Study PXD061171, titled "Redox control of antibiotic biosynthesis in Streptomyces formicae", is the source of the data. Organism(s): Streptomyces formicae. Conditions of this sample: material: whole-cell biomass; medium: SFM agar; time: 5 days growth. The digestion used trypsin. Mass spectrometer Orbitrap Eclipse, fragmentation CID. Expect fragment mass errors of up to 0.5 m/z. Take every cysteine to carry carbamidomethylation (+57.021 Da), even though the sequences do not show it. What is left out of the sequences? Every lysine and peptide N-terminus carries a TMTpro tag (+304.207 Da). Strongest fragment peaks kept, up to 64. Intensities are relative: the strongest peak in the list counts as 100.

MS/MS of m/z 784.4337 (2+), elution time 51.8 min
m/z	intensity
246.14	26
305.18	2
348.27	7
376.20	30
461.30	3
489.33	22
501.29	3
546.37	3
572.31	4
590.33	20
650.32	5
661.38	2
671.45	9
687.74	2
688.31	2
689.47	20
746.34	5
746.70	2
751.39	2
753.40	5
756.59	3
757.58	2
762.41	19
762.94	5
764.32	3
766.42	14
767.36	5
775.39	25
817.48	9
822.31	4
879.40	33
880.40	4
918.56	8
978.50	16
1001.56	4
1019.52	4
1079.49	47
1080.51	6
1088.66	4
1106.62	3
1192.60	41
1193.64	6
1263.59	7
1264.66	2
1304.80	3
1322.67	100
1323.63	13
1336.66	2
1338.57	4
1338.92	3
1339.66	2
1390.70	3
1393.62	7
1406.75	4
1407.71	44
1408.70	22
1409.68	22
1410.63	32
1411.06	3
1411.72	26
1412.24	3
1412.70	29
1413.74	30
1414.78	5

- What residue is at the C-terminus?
  The residue is arginine (R).

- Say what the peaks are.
  246.14 [y2 +AR] | 650.32 [y6] | 751.39 [y7 +T] | 822.31 [y8 +A] | 879.40 [y9 +G] | 978.50 [y10 +V] | 1079.49 [y11 +T] | 1192.60 [y12 +I] | 376.20 [b1 +A] | 489.33 [b2 +I] | 590.33 [b3 +T] | 689.47 [b4 +V] | 746.34 [b5 +G] | 817.48 [b6 +A] | 918.56 [b7 +T] | 1019.52 [b8 +T] | 1106.62 [b9 +S] | 1322.67 [b11 +TD] | 1393.62 [b12 +A] | 572.31 [b3-H2O] | 671.45 [b4-H2O] | 1001.56 [b8-H2O] | 1088.66 [b9-H2O] | 1304.80 [b11-H2O] | 348.27 [a1] | 461.30 [a2] | 661.38 [a4] | 775.39 [precursor-H2O++] | 880.40 [y9 M+1] | 1080.51 [y11 M+1] | 1193.64 [y12 M+1] | 1323.63 [b11 M+1]

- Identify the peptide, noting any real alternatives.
    AITVGATTSTDAR, probability 0.99